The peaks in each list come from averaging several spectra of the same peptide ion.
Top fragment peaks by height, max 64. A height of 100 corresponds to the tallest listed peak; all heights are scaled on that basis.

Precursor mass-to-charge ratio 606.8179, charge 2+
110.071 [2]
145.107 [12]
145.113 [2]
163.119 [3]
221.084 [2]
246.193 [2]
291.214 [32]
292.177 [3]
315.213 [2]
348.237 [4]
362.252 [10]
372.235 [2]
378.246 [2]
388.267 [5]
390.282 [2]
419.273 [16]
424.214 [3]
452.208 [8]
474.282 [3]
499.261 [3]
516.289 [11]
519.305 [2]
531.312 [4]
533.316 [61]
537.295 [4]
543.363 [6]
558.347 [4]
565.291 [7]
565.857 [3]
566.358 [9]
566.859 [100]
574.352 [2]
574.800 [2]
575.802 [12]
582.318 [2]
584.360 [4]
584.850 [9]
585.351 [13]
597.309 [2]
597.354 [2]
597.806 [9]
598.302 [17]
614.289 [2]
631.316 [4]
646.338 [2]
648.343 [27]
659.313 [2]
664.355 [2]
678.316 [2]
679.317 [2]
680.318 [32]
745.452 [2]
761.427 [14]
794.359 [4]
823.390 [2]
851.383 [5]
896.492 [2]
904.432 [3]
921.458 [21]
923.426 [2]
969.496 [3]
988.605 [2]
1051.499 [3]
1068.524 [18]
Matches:
* (itraq4)-FC(cam)LDNGAK(itraq4) - 99%
Chemical formula: C47[13C]6H85N13[15N]2O15S | Calculated monoisotopic mass: 1211.6212 Da | Share of listed intensity explained: 54% | Order not fixed by the main ion series: none
Labelled peaks:
110.071 [2] <?>
145.107 [12] <cleaved tag>
145.113 [2] <?>
163.119 [3] <?>
221.084 [2] <?>
246.193 [2] <?>
291.214 [32] <y1+>
292.177 [3] <b1+>
315.213 [2] <?>
348.237 [4] <?>
362.252 [10] <y2+>
372.235 [2] <?>
378.246 [2] <?>
388.267 [5] <?>
390.282 [2] <?>
419.273 [16] <y3+>
424.214 [3] <a2+>
452.208 [8] <b2+>
474.282 [3] <?>
499.261 [3] <?>
516.289 [11] <y4-NH3+>
519.305 [2] <?>
531.312 [4] <?>
533.316 [61] <y4+>
537.295 [4] <a3+>
543.363 [6] <?>
558.347 [4] <?>
565.291 [7] <b3+>
565.857 [3] <?>
566.358 [9] <?>
566.859 [100] <?>
574.352 [2] <?>
574.800 [2] <?>
575.802 [12] <?>
582.318 [2] <?>
584.360 [4] <?>
584.850 [9] <?>
585.351 [13] <?>
597.309 [2] <?>
597.354 [2] <?>
597.806 [9] <prec-H2O++>
598.302 [17] <prec-NH3++>
614.289 [2] <?>
631.316 [4] <y5-NH3+>
646.338 [2] <?>
648.343 [27] <y5+>
659.313 [2] <?>
664.355 [2] <?>
678.316 [2] <?>
679.317 [2] <?>
680.318 [32] <b4+>
745.452 [2] <?>
761.427 [14] <y6+>
794.359 [4] <b5+>
823.390 [2] <a6+>
851.383 [5] <b6+>
896.492 [2] <?>
904.432 [3] <?>
921.458 [21] <y7+>
923.426 [2] <?>
969.496 [3] <?>
988.605 [2] <?>
1051.499 [3] <?>
1068.524 [18] <?>

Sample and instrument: The origin of the sample is Plasmodium falciparum. Dissociation method: HCD.